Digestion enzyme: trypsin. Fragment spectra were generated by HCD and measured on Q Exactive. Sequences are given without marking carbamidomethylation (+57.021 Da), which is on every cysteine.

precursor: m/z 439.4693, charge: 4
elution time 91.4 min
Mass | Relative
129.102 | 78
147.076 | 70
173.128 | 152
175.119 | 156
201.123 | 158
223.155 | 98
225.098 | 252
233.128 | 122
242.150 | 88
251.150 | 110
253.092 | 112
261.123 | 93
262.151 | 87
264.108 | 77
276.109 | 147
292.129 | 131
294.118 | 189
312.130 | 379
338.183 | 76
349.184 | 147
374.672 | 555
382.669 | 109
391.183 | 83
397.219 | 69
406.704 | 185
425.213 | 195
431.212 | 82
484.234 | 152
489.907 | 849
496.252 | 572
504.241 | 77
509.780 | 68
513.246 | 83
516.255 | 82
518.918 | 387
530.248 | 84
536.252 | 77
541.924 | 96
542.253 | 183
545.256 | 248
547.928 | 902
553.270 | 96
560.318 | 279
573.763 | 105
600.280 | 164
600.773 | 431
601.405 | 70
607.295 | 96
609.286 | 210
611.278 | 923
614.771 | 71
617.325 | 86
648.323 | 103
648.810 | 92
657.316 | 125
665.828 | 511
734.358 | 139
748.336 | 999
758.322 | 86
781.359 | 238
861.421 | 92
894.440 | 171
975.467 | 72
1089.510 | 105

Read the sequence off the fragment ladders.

The uncharged mass of the precursor at m/z 439.4693 (4+) is 1753.848 Da.

y fragments, read from the C-terminus, starting with one water and one proton (19.018):
y1 175.119: +156.101 = R
y2 262.151: +87.032 = S
y3 349.184: +87.033 = S
y4 496.252: +147.068 = F
y5 611.278: +115.026 = D
y6 748.336: +137.058 = H
y7 861.421: +113.085 = L/I
y8 975.467: +114.046 = N
y9 1089.510: +114.043 = N
Delta mass, final y ion to intact peptide (MH+): 665.35 = a stretch that the mass alone does not identify

b ions read from the N-terminal end; the starting point is a proton (1.007):
b2 201.123: +200.116 = maybe L/I + S, or T + V; order not shown
b4 425.213: +224.090 = maybe H + S; order not shown
b(n) 894.440: +469.227 = a stretch that the mass alone does not identify

Given the precursor mass, the b ion at 425.213 and the y ion at 1089.510 break bonds that are 241.14 apart: maybe L/I + Q; order not shown

These steps get as far as <200.116><224.090><241.14>NNLHDFSSR, leaving the gaps open. L = Leu or Ile.

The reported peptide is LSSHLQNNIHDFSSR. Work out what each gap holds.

200.116: LS, 200.116 by calculation
224.090: SH, 224.091 by calculation
241.14: LQ, 241.143 by calculation
The peptide's calculated mass is 1753.850 Da.

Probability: 0.99
Fragment ions: 175.12 y1+ | 262.15 y2+ | 349.18 y3+ | 496.25 y4+ | 611.28 y5+ | 748.34 y6+ | 374.67 y6++ | 861.42 y7+ | 431.21 y7++ | 975.47 y8+ | 1089.51 y9+ | 545.26 y9++ | 609.29 y10++ | 665.83 y11++ | 734.36 y12++ | 489.91 y12+++ | 518.92 y13+++ | 547.93 y14+++ | 201.12 b2+ | 425.21 b4+ | 894.44 b8+ | 536.25 y9-H2O++ | 600.28 y10-H2O++ | 600.77 y10-NH3++ | 657.32 y11-NH3++ | 173.13 a2+ | 397.22 a4+ | 223.16 int HL-CO | 225.10 int SH | 242.15 int LQ | 251.15 int HL | 253.09 int HD | 294.12 int SSH-H2O | 312.13 int SSH | 338.18 int SHL | 513.25 int IHDF